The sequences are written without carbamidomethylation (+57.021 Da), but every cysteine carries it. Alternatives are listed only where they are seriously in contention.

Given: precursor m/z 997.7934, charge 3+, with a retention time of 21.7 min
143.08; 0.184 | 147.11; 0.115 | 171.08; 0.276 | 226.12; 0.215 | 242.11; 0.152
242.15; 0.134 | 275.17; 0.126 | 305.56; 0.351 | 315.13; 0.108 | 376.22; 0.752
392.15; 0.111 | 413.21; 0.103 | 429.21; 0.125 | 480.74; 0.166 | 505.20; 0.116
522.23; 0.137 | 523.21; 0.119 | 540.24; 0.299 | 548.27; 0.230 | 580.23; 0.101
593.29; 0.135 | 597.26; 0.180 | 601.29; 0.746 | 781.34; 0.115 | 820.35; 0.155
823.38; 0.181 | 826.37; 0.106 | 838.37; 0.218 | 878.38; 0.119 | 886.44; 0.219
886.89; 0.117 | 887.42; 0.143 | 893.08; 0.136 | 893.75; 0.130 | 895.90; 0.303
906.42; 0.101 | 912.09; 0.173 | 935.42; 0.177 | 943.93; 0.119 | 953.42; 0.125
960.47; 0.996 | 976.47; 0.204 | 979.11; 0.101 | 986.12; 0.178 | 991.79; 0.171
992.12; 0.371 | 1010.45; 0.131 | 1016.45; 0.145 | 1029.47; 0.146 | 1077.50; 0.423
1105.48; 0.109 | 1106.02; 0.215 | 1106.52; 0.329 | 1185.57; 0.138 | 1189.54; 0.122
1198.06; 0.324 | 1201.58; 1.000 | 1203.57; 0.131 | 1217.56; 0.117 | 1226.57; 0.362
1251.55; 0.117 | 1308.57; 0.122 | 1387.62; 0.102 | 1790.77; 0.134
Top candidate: GP[Oxidation]SGPQGPSGPP[Oxidation]GP[Oxidation]KGNSGEP[Oxidation]GAP[Oxidation]GNKGDTGAK (prob. 65%)
Peaks accounted for: 143.08 a(2) | 147.11 y(1) | 171.08 b(2) | 226.12 int(PQ) | 242.11 int(SGP) | 242.15 int(P[Oxidation]K) | 275.17 y(3) | 315.13 b(4) | 376.22 y(4) | 413.21 int(P[Oxidation]KGN) | 480.74 y(10)^2+ | 522.23 b(6)-H2O | 523.21 b(6)-NH3 | 540.24 b(6) | 548.27 y(6) | 580.23 b(7)-NH3 | 597.26 b(7) | 601.29 y(13)^2+ | 781.34 b(9) | 820.35 b(10)-H2O | 823.38 y(18)^2+ | 838.37 b(10) | 886.89 b(20)-H2O^2+ | 887.42 y(19)^2+ | 895.90 b(20)^2+ | 912.09 y(30)^3+ | 935.42 b(11) | 943.93 y(20)^2+ | 960.47 y(10) | 991.79 precursor-H2O^3+ | 992.12 precursor-NH3^3+ | 1016.45 b(23)^2+ | 1077.50 y(23)^2+ | 1105.48 b(13) | 1106.02 y(24)^2+ | 1106.52 y(24)^2+ iso1 | 1189.54 y(26)-NH3^2+ | 1198.06 y(26)^2+ | 1201.58 y(13) | 1217.56 y(27)-H2O^2+ | 1226.57 y(27)^2+ | 1308.57 b(29)^2+ | 1387.62 y(15) | 1790.77 b(20)

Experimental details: Sample origin: Mus musculus. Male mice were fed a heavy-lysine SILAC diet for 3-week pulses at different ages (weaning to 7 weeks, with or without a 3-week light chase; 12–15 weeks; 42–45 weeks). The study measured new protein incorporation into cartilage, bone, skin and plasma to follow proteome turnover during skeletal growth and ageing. Bone/cartilage: DTT/IAA, 4 M GuHCl, trypsin; plasma and cryomilled skin: urea/SDS extraction, methanol/chloroform precipitation, trypsin; C18 SPE. Nano-LC (50 cm EASY-Spray, 60 min gradient) on Orbitrap Fusion Lumos or Q Exactive HF. Recorded for this sample: treatment: pulsed SILAC heavy lysine diet. Proteolysis was carried out with trypsin. Fragmentation type: HCD.